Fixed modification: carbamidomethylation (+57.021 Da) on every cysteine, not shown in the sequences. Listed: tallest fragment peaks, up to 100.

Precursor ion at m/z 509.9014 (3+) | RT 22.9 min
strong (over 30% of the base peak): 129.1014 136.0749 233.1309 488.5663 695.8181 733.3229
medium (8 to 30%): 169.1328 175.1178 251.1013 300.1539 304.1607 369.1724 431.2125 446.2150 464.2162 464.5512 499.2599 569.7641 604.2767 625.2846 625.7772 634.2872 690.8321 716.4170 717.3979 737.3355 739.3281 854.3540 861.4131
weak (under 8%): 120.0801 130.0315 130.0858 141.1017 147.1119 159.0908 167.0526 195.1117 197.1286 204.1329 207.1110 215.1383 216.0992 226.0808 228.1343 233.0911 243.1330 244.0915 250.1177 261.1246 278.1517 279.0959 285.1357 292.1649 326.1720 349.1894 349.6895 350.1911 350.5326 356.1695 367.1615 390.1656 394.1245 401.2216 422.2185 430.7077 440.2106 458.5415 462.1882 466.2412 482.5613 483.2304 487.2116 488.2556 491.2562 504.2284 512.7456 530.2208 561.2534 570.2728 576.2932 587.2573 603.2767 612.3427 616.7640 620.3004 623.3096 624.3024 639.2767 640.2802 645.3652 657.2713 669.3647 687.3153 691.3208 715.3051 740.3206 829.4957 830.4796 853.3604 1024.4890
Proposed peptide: M[+15.9949]LENYKENWER (0.99)
Elemental formula: C66H98N18O22S; Calculated mass: 1526.6824 Da; Intensity explained: 48%; Bonds covered: 9 of 10; Order not shown by the fragments: N8-W9
Interpreted peaks:
| m/z | ion |
|---|---|
| 175.1178 | y_1 +R |
| 304.1607 | y_2 +E |
| 604.2767 | y_4 +NW |
| 733.3229 | y_5 +E |
| 367.1615 | y_5 2+ |
| 861.4131 | y_6 +K |
| 431.2125 | y_6 2+ |
| 1024.4890 | y_7 +Y |
| 512.7456 | y_7 2+ |
| 569.7641 | y_8 2+ +N |
| 634.2872 | y_9 2+ +E |
| 690.8321 | y_10 2+ +L |
| 261.1246 | b_2 +M[+15.9949]L |
| 390.1656 | b_3 +E |
| 587.2573 | y_4-NH3 |
| 715.3051 | y_5-H2O |
| 561.2534 | y_8-NH3 2+ |
| 625.2846 | y_9-H2O 2+ |
| 625.7772 | y_9-NH3 2+ |
| 197.1286 | b_2-CH4SO |
| 326.1720 | b_3-CH4SO |
| 440.2106 | b_4-CH4SO |
| 603.2767 | b_5-CH4SO |
| 233.1309 | a_2 |
| 488.5663 | parent-CH4SO 3+ |
| 504.2284 | parent-NH3 3+ |
| 215.1383 | LE-CO internal |
| 226.0808 | EN-H2O internal |
| 243.1330 | LE internal |
| 244.0915 | EN internal |
| 292.1649 | YK internal |
| 136.0749 | Imm-Y |
| 159.0908 | Imm-W |

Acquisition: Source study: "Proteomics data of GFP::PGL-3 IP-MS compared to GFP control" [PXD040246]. The biological source of the sample is Caenorhabditis elegans. Conditions of this sample: material: embryos; treatment: heat stress (26 °C); extract: GFP-Trap immunoprecipitation. The protease here was trypsin. The instrument in this experiment was Orbitrap Exploris 480; ions were fragmented by HCD.